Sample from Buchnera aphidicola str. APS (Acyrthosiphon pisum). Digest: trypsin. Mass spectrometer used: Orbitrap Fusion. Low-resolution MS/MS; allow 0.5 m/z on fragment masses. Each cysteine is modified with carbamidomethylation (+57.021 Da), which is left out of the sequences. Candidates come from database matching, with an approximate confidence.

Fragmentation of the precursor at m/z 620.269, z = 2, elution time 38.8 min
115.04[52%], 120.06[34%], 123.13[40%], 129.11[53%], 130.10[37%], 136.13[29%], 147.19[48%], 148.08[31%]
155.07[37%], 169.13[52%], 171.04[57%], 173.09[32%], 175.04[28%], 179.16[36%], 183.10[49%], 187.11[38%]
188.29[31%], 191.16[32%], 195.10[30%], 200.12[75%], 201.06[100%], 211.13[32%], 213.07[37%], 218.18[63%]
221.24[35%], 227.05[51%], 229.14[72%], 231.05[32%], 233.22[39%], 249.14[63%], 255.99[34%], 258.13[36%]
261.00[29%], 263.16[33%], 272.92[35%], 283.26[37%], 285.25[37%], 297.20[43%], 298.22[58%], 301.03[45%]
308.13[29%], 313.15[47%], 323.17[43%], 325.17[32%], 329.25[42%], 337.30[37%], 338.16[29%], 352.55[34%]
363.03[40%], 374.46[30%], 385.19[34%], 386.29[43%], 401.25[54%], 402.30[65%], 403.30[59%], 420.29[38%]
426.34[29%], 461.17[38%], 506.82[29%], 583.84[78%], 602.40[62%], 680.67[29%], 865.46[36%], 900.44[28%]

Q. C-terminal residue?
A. E, that is, glutamate.

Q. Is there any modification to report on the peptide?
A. No reportable modification.

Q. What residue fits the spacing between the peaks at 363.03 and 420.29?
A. A difference of 57.26 is observed; it matches glycine (G), residue mass 57.02.

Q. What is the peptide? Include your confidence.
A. GCNLDFIGNTE (99%)

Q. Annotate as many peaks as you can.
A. 120.06 immonium F; 200.12 b(2)-H2O; 218.18 b(2); 249.14 y(2); 363.03 y(3); 420.29 y(4)

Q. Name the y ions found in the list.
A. y2, y3 and y4.